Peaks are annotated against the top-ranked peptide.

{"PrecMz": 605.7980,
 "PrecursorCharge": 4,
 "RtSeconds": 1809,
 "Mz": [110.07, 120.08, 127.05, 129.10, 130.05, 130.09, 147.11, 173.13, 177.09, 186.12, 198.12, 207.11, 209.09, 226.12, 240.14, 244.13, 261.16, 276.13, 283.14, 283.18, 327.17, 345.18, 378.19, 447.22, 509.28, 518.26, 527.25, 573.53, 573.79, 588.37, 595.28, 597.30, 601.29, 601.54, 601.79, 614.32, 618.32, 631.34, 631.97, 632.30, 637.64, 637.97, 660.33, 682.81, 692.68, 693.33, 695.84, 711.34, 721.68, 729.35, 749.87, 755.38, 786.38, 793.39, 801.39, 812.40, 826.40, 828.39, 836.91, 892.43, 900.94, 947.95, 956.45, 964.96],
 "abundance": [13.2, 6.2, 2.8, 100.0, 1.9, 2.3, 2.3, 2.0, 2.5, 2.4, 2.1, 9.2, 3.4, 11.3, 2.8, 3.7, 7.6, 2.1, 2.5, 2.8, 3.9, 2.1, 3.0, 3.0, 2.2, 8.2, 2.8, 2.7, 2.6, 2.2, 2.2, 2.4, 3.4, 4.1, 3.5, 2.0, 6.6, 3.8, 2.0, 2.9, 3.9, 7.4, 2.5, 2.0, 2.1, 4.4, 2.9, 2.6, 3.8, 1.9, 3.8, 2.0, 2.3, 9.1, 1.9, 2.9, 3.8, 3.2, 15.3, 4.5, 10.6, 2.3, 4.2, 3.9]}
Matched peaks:
177.09: y2 +SA
618.32: y6
755.38: y7 +H
378.19: y7++
812.40: y8 +G
693.33: y13++
749.87: y14++ +L
793.39: y15++ +S
836.91: y16++ +S
900.94: y17++ +Q
964.96: y18++ +Q
721.68: y20+++ +SF
573.53: y21++++ +K
130.05: b1 +(+42.01)-S
345.18: b3 +KS
518.26: b9++
828.39: y16-NH3++
892.43: y17-NH3++
956.45: y18-NH3++
240.14: b2-H2O
327.17: b3-H2O
601.29: prec-H2O++++
601.54: prec-NH3++++
110.07: immonium H
120.08: immonium F
573.79: y21++++ isotope
601.79: prec-NH3++++ isotope
ID: (+42.01)-SKSFQQSSLSRDSQGHGRDLSA
ID confidence: very high
Mods: acetylation on the N-terminus | Molecular formula: C98H158N34O38 | Share of listed intensity explained: 38% | Cleavages seen: 13 of 21 | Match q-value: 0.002 | From protein: Matrin-3 (MATR3, P43243) | Protein positions: 2-23 | Precursor neutral mass: 2419.163 Da | Order not fixed by the main ion series: S10-Q14, G17-L20, S21-A22

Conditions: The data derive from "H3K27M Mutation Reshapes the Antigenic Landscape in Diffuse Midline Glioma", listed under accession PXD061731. Material from Homo sapiens was analysed. Recorded for this sample: strain: BT245; material: cells; genotype: H3K27M knockout (mutant H3F3A allele disrupted); health: diffuse midline glioma, H3K27-altered; treatment: untreated; medium: tumour stem medium; extract: HLA class I immunoprecipitation (W6/32). Data were acquired on peptides that had not been treated with a protease. Measured on Orbitrap Exploris 480 (HCD).